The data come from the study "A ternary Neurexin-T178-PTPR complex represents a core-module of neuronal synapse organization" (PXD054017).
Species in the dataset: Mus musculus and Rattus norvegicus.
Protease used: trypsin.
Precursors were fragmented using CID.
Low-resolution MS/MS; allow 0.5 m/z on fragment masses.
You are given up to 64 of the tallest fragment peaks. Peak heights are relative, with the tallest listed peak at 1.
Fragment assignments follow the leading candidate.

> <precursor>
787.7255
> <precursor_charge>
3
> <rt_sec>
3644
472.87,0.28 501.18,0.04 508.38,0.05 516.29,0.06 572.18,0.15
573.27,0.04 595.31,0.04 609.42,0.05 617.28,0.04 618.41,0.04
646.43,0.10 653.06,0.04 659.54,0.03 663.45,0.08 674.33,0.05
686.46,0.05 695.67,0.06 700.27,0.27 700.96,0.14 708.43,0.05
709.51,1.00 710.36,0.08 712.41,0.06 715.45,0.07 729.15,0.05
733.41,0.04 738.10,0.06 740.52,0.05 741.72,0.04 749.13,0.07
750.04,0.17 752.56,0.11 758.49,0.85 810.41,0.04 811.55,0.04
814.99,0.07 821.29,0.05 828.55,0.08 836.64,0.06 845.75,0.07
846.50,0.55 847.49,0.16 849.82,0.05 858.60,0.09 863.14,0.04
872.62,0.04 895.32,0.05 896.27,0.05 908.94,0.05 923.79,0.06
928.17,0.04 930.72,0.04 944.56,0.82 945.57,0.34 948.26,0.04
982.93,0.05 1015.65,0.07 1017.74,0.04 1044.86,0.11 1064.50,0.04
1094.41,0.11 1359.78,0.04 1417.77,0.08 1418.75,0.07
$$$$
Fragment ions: {"y5": 663.45, "y8": 944.56, "y9": 1015.65, "y9++": 508.38, "y14++": 814.99, "y15++": 858.60, "b7": 646.43, "b8": 733.41, "b9": 846.50, "b14": 1417.77, "b14++": 709.51, "b20++": 1044.86, "b21++": 1094.41, "b8-H2O": 715.45, "b9-H2O": 828.55, "y8 M+1": 945.57}
Peptide: HGTGPPVSLPEC(+57.02)NAPALM(+15.99)ELVR
ID confidence: almost certain, 99%
Mods: carbamidomethylation on C12 and oxidation on M18
Calculated monoisotopic mass: 2360.1617 Da
Mass error: -3.0 ppm
Observed mass: 2360.155 Da